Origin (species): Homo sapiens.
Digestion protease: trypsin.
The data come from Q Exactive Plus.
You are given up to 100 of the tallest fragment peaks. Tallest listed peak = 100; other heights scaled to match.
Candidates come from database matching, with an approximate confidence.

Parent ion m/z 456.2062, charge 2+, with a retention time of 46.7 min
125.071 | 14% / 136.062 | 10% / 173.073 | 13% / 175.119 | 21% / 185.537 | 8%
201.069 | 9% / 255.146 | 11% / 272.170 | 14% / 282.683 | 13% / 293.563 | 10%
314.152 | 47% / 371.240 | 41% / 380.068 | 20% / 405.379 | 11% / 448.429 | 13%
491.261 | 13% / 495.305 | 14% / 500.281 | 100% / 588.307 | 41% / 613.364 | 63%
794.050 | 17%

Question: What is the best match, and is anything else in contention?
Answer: S(+79.97)MLEVPR
Confidence: 99%
Next best: none found

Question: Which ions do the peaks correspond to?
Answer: 175.119 is y1 | 272.170 is y2 | 371.240 is y3 | 500.281 is y4 | 613.364 is y5 | 255.146 is y2-17 | 201.069 is b2-98 | 314.152 is b3-98

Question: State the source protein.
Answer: Alpha-protein kinase 3 (ALPK3, Q96L96), residues 1222 to 1228; number of other genes with the same peptide: 1.

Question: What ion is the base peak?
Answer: m/z 500.281 is due to y4, that is, the last 4 residues (EVPR), charge 1+.